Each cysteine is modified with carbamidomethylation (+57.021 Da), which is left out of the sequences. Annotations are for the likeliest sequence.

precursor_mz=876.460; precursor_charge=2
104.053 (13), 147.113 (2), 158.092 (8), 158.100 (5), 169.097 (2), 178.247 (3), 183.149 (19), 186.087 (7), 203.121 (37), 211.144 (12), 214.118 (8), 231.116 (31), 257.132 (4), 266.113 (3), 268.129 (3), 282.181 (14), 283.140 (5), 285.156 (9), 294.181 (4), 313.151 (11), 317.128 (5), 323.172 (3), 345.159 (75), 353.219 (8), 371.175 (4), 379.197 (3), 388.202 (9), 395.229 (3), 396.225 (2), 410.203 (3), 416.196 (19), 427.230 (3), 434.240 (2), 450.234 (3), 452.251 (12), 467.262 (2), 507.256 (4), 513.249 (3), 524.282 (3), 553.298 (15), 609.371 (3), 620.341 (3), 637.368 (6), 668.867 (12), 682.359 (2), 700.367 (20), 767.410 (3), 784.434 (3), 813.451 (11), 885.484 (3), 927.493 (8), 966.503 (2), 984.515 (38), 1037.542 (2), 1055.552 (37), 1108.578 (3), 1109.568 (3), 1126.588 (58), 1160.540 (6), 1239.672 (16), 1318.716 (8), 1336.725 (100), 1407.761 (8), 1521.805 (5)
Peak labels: y1 +K at 147.113 | y2 +F at 294.181 | y3 +T at 395.229 | y4 +G at 452.251 | y5 +T at 553.298 | y6 +F at 700.367 | y7 +L at 813.451 | y8 +N at 927.493 | y9 +G at 984.515 | y10 +A at 1055.552 | y11 +A at 1126.588 | y12 +I at 1239.672 | y12^2+ at 620.341 | y13 +P at 1336.725 | y13^2+ at 668.867 | y14 +A at 1407.761 | y15 +N at 1521.805 | b2 +MV at 231.116 | b3 +N at 345.159 | b4 +A at 416.196 | b5 +P at 513.249 | y4-H2O at 434.240 | y6-H2O at 682.359 | y9-H2O at 966.503 | y10-H2O at 1037.542 | y11-H2O at 1108.578 | y11-NH3 at 1109.568 | y13-H2O at 1318.716 | a2 at 203.121 | a4 at 388.202 | int(NA-CO) at 158.092 | int(AP) at 169.097 | int(PI-CO) at 183.149 | int(NA) at 186.087 | int(PI) at 211.144 | int(VN) at 214.118 | int(API) at 282.181 | int(NAP) at 283.140 | int(VNA) at 285.156 | int(APIA) at 353.219 | int(NAPI) at 396.225 | int(PIAAGN) at 524.282 | immonium M at 104.053
Peptide matches:
1. MVNAPIAAGNLFTGTFK | 99%
PTMs: none; Formula: C80H126N20O22S; Explained intensity: 89%; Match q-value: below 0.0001

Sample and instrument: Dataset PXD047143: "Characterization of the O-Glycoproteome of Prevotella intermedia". The biological material was derived from Prevotella intermedia ATCC 25611 = DSM 20706. The protease here was trypsin. Instrument: Orbitrap Fusion Lumos.